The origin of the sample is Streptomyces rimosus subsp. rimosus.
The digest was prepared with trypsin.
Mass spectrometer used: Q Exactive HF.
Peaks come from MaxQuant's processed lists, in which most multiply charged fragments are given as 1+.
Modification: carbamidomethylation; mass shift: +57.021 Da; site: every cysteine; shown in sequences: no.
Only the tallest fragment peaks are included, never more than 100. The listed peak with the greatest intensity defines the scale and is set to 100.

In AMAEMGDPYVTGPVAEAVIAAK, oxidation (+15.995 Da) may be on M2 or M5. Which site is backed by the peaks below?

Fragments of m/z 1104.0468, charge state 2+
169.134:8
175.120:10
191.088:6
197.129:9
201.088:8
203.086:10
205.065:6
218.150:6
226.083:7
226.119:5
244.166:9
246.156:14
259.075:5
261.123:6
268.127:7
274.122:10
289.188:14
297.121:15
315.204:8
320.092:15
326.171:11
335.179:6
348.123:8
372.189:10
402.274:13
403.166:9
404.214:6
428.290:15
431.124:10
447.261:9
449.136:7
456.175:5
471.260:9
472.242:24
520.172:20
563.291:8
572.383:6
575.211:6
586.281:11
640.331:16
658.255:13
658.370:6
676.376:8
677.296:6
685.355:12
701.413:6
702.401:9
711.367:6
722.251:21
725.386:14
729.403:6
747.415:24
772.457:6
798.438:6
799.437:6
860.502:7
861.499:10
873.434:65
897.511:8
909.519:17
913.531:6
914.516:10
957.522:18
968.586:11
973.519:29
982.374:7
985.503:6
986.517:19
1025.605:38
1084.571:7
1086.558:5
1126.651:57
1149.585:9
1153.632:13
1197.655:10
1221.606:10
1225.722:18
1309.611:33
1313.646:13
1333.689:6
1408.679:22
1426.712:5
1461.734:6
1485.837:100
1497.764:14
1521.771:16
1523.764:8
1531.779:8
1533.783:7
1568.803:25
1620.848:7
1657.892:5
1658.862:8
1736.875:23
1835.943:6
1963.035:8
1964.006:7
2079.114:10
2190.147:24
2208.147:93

Site assignment: M5 (AMAEM(+15.99)GDPYVTGPVAEAVIAAK). ion(s): b2 at 203.086, b3 at 274.122 and b4 at 403.166 | fits: M5 | does not fit: M2.

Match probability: 90%
Peak annotations:
218.150	y2
289.188	y3
402.274	y4
572.383	y6
701.413	y7
772.457	y8
968.586	y10
1025.605	y11
1126.651	y12
1225.722	y13
1485.837	y15
1657.892	y17
203.086	b2
274.122	b3
403.166	b4
722.251	b7
982.374	b9
658.255	b7-CH4SO
320.092	int(M(+15.99)GD)
348.123	int(AEM(+15.99))
449.136	int(EM(+15.99)GD)